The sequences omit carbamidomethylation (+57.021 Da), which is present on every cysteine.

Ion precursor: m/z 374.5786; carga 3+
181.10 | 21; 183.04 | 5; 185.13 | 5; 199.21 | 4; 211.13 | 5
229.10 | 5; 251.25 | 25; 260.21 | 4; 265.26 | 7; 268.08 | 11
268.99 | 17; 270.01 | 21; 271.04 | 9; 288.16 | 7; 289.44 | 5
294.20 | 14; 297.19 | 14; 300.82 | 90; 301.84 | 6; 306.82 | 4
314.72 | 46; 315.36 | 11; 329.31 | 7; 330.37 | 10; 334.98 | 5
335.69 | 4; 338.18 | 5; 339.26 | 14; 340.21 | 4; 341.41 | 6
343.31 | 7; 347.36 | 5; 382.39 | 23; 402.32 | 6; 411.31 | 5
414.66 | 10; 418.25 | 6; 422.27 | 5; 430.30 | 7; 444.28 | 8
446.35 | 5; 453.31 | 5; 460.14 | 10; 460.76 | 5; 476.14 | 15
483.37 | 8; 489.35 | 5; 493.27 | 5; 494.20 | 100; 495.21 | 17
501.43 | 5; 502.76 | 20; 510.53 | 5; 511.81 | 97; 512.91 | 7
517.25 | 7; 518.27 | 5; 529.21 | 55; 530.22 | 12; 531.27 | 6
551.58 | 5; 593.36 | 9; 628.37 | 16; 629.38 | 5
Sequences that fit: {"VGR[Label:13C(6)]PIVEALR[Label:13C(6)]": "confident"}
Formula: C37[13C]12H88N16O13
Backbone bonds with an ion: 6 of 9
Organism: Homo sapiens
Order not fixed by the main ion series: R3-I5, E7-A8
Explained peaks:
181.10 | 21 (y1); 183.04 | 5 (none); 185.13 | 5 (none); 199.21 | 4 (none); 211.13 | 5 (none)
229.10 | 5 (none); 251.25 | 25 (none); 260.21 | 4 (none); 265.26 | 7 (none); 268.08 | 11 (none)
268.99 | 17 (none); 270.01 | 21 (none); 271.04 | 9 (none); 288.16 | 7 (none); 289.44 | 5 (none)
294.20 | 14 (y2); 297.19 | 14 (y5(2+)); 300.82 | 90 (none); 301.84 | 6 (none); 306.82 | 4 (none)
314.72 | 46 (b6(2+)); 315.36 | 11 (none); 329.31 | 7 (none); 330.37 | 10 (none); 334.98 | 5 (none)
335.69 | 4 (none); 338.18 | 5 (none); 339.26 | 14 (none); 340.21 | 4 (none); 341.41 | 6 (none)
343.31 | 7 (none); 347.36 | 5 (none); 382.39 | 23 (none); 402.32 | 6 (none); 411.31 | 5 (none)
414.66 | 10 (b8(2+)); 418.25 | 6 (none); 422.27 | 5 (none); 430.30 | 7 (none); 444.28 | 8 (none)
446.35 | 5 (none); 453.31 | 5 (none); 460.14 | 10 (none); 460.76 | 5 (none); 476.14 | 15 (none)
483.37 | 8 (y8(2+)); 489.35 | 5 (none); 493.27 | 5 (none); 494.20 | 100 (y4); 495.21 | 17 (y4+i)
501.43 | 5 (none); 502.76 | 20 (none); 510.53 | 5 (none); 511.81 | 97 (y9(2+)); 512.91 | 7 (none)
517.25 | 7 (none); 518.27 | 5 (none); 529.21 | 55 (b5); 530.22 | 12 (b5+i); 531.27 | 6 (none)
551.58 | 5 (none); 593.36 | 9 (y5); 628.37 | 16 (b6); 629.38 | 5 (b6+i)

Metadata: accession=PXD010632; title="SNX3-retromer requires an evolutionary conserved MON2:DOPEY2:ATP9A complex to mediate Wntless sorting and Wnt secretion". organism=Homo sapiens. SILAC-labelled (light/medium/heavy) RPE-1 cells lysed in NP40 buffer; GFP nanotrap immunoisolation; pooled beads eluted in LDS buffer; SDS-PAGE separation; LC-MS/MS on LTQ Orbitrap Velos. Recorded for this sample: strain: RPE-1; material: cell lysate; extract: GFP nanotrap immunoprecipitation; silac channels: GFP (light), GFP-SNX3 (medium), GFP-SNX12 (heavy). The enzyme used for digestion was trypsin. The spectra come from LTQ Orbitrap Velos, and fragmentation was by CID. Fragment masses are of low resolution, good to about 0.5 m/z.